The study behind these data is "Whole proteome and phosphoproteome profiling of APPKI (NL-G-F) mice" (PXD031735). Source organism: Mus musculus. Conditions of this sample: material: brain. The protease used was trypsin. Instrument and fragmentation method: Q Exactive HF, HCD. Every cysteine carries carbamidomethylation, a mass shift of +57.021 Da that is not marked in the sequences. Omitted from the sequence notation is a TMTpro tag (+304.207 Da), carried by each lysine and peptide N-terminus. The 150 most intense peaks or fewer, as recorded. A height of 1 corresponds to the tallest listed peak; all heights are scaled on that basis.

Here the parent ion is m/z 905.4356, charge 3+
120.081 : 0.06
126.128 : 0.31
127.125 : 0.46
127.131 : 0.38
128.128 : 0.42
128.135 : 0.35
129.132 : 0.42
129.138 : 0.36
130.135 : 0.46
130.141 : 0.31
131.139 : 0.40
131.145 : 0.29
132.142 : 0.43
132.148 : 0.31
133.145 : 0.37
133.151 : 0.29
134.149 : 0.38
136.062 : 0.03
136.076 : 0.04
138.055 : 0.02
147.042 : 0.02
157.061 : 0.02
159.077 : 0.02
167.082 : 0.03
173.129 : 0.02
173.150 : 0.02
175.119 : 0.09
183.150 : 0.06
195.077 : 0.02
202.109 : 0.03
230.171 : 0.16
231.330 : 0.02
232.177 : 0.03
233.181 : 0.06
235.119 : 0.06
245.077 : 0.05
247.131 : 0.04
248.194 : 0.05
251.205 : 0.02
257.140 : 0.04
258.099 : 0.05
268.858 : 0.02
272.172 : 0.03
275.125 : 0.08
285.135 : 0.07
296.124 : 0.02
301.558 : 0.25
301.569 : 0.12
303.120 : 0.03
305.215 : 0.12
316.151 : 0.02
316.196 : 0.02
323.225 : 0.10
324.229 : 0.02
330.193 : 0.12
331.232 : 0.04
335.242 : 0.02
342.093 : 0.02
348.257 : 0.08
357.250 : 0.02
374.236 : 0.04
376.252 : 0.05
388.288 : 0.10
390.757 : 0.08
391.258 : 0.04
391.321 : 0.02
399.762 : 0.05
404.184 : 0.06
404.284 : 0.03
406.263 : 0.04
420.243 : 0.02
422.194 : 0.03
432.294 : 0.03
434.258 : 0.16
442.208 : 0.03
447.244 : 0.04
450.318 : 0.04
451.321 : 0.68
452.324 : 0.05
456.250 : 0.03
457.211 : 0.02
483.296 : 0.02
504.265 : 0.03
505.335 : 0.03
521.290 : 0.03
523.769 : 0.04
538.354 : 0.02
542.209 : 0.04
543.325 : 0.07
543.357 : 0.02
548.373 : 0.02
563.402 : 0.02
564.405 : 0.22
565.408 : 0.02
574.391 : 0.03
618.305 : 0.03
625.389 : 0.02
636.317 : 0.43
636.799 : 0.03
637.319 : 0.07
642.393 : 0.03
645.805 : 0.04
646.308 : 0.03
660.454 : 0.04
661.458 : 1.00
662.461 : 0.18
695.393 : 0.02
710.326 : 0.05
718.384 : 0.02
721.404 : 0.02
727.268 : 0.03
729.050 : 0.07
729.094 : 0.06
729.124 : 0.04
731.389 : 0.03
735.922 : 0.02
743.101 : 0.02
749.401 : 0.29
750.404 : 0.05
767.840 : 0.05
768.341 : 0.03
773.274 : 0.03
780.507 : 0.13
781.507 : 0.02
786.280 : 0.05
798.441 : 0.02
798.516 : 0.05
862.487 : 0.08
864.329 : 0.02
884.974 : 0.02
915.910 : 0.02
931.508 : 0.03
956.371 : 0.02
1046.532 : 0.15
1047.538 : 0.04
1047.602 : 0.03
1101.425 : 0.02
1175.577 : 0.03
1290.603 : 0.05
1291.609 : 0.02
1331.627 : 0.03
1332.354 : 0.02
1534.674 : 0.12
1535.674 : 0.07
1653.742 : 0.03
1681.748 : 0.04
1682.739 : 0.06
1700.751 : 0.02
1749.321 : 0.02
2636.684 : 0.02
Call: ESDILS(ph)DEDEDFHHPLK, 99%
PTMs: phosphorylation on S6; Formula: C103[13C]14H179N24[15N]4O43P; Calculated monoisotopic mass: 2713.2770 Da; Precursor error: +3.0 ppm; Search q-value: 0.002; Protein: Rho guanine nucleotide exchange factor TIAM2 (Tiam2, Q6ZPF3); Position in protein: 1585-1601; Species: Mus musculus; Residues whose order the peaks leave open: S6-H13
Assigned peaks:
120.081,imm. F
126.128,reporter ion
127.125,reporter ion
127.131,reporter ion
128.128,reporter ion
128.135,reporter ion
129.132,reporter ion
129.138,reporter ion
130.135,reporter ion
130.141,reporter ion
131.139,reporter ion
131.145,reporter ion
132.142,reporter ion
132.148,reporter ion
133.145,reporter ion
133.151,reporter ion
134.149,reporter ion
235.119,int(HP)
245.077,int(DE)
247.131,int(HH-CO)
257.140,int(FH-CO)
275.125,int(HH)
285.135,int(FH)
305.215,whole tag
316.151,int(SDI)
331.232,y3 2+
399.762,y4 2+
406.263,a1
422.194,int(FHH)
434.258,b1
451.321,y1
452.324,y1 isotope
521.290,b2
564.405,y2
565.408,y2 isotope
618.305,b3-H2O
636.317,b3
637.319,b3 isotope
661.458,y3
662.461,y3 isotope
721.404,a4
731.389,b4-H2O
749.401,b4
750.404,b4 isotope
780.507,y4-H2O
781.507,y4-H2O isotope
798.516,y4
862.487,b5
931.508,b6-H3PO4
1046.532,b7-H3PO4
1047.538,b7-H3PO4 isotope
1175.577,b8-H3PO4
1290.603,b9-H3PO4
1291.609,b9-H3PO4 isotope
1534.674,b11-H3PO4
1535.674,b11-H3PO4 isotope
1681.748,b12-H3PO4
1682.739,b12-H3PO4 isotope